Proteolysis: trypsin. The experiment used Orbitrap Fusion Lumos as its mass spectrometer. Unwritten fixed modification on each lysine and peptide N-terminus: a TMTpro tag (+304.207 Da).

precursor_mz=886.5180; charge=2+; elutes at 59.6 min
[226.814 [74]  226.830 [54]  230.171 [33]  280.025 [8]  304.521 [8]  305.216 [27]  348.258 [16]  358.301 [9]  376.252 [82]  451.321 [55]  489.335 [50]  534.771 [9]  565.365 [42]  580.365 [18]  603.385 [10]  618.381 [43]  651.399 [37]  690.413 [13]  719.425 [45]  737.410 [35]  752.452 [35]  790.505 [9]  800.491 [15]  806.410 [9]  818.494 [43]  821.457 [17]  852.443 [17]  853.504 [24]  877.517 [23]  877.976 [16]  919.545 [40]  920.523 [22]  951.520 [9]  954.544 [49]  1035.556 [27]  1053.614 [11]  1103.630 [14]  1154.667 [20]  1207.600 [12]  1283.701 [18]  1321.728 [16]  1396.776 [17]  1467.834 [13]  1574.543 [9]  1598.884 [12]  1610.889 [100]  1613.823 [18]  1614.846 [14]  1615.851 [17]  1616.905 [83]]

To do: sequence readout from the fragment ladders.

The precursor appears at m/z 886.5180 with charge 2+; its neutral mass is 1771.021 Da.

y-ion series, C-terminus onward, starting at 19.018 (water plus a proton):
y1 451.321: +432.303 = K(+304.21)
y2 580.365: +129.044 = E
y3 651.399: +71.034 = A
y4 752.452: +101.053 = T
y5 853.504: +101.052 = T
y6 954.544: +101.040 = T
y7 1053.614: +99.070 = V
y8 1154.667: +101.053 = T
y9 1283.701: +129.034 = E
y10 1396.776: +113.075 = L/I
From the end of the y ladder to the whole peptide (MH+): 375.25 = A with the terminal +304.21

b ions read from the N-terminal end; the starting point is a proton (1.007):
b1 376.252: +375.245 = A with the terminal +304.21
b2 489.335: +113.083 = L/I
b3 618.381: +129.046 = E
b4 719.425: +101.044 = T
b5 818.494: +99.069 = V
b6 919.545: +101.051 = T
b? 1321.728: +402.183 = unidentified residues
Last b -> MH+ - H2O (whole peptide): 432.29 = K(+304.21)

Peptide: ALETVTTTAEK | calculated mass: 1771.022 Da. The ladders do not distinguish L from I.

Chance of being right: 99%
Peak labels: 451.321 = y1 +K, 580.365 = y2 +E, 651.399 = y3 +A, 752.452 = y4 +T, 853.504 = y5 +T, 954.544 = y6 +T, 1053.614 = y7 +V, 1154.667 = y8 +T, 1283.701 = y9 +E, 1396.776 = y10 +L, 376.252 = b1 +A, 489.335 = b2 +L, 618.381 = b3 +E, 719.425 = b4 +T, 818.494 = b5 +V, 919.545 = b6 +T, 1321.728 = b10, 800.491 = b5-H2O, 1103.630 = b8-H2O, 348.258 = a1, 790.505 = a5, 877.517 = precursor-H2O 2+, 305.216 = cleaved tag